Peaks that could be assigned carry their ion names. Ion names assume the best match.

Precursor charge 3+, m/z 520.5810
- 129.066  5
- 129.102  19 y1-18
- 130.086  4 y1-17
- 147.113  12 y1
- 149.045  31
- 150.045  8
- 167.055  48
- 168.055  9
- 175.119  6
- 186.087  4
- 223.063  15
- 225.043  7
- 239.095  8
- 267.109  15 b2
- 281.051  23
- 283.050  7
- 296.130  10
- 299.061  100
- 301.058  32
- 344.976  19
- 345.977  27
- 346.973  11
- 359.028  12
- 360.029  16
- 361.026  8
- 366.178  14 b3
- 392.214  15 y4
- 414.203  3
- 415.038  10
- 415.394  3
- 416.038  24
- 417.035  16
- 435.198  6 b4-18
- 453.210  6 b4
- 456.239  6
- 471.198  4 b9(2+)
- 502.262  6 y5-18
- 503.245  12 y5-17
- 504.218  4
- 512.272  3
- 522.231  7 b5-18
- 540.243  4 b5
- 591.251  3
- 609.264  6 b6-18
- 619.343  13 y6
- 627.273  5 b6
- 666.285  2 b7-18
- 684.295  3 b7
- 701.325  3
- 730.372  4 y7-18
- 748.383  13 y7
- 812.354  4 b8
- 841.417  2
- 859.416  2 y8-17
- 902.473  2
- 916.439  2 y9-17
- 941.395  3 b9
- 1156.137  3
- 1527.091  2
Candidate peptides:
1. HEVSSSGQEVQSSAK [very high]
Modifications: none; Calculated mass: 1558.7223 Da; Precursor mass error: -0.7 ppm; Backbone bonds with an ion: 10 of 14; Organism: Homo sapiens; Observed mass: 1558.721 Da

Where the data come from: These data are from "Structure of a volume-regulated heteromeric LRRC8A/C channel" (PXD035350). The study covers Homo sapiens and Mus musculus. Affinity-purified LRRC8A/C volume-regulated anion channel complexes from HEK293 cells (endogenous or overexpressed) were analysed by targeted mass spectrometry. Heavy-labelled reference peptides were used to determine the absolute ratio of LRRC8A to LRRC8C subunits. Cleaved with trypsin. The mass spectrometer used for acquisition was Orbitrap Exploris 480.